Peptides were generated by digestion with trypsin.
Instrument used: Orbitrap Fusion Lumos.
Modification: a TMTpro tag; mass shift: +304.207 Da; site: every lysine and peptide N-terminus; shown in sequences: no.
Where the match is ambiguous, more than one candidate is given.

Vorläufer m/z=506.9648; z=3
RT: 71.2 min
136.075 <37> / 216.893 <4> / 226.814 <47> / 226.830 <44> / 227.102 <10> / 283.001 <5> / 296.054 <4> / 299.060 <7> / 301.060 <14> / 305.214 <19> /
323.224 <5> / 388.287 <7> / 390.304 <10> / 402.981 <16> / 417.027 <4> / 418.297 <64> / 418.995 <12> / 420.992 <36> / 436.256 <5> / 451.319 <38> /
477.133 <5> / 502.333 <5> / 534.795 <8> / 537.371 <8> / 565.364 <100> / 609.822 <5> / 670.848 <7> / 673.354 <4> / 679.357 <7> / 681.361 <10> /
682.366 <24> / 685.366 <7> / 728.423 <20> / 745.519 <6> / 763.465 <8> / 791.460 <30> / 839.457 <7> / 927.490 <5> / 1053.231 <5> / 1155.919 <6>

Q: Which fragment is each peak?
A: 451.319 y1 | 728.423 y3 | 418.297 b1 | 565.364 b2 | 791.460 b4 | 839.457 y4-H2O | 390.304 a1 | 537.371 a2 | 763.465 a4 | 227.102 internal-PE | 136.075 imm. Y | 305.214 intact tag

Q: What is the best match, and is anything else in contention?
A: LFPEYNK, probability 85%

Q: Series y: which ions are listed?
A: y1 and y3.

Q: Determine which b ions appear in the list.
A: b1, b2 and b4.